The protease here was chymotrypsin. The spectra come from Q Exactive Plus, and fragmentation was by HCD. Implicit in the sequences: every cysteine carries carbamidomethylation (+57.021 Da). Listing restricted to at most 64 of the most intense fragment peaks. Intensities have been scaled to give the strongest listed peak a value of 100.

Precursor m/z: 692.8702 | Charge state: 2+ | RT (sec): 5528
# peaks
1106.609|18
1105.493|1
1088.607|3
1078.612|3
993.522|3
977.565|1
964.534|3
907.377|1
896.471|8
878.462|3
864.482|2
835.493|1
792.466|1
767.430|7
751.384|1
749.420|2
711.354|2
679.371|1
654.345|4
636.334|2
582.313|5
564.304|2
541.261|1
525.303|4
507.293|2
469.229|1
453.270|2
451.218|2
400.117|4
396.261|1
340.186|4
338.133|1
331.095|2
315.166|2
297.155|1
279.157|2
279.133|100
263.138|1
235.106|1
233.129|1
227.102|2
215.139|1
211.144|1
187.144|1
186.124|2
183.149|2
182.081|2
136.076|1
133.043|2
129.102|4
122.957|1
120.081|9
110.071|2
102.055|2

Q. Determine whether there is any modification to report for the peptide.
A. Modifications to report: none.

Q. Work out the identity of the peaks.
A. y1 +Y at 182.081; y2 +P at 279.133; b2 +GK at 186.124; b3 +E at 315.166; b5 +PE at 541.261; b6 +L at 654.345; b7 +L at 767.430; b8 +E at 896.471; b9 +P at 993.522; b10 +I at 1106.609; b3-H2O at 297.155; b6-H2O at 636.334; b7-H2O at 749.420; b8-H2O at 878.462; b10-H2O at 1088.607; a10 at 1078.612; internal PI-CO at 183.149; internal PI at 211.144; internal EP at 227.102; internal PEL at 340.186; internal PELL at 453.270; internal EPEL at 469.229; internal PELLE at 582.313; immonium E at 102.055; immonium Y at 136.076

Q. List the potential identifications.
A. GKEPELLEPIPY [99%]

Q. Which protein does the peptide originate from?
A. Large ribosomal subunit protein eL21 (RPL21, P46778), residues 145 to 156.

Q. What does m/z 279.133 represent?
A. m/z: 279.133 | Ion: y2 | Description: the last 2 residues (PY), charge 1+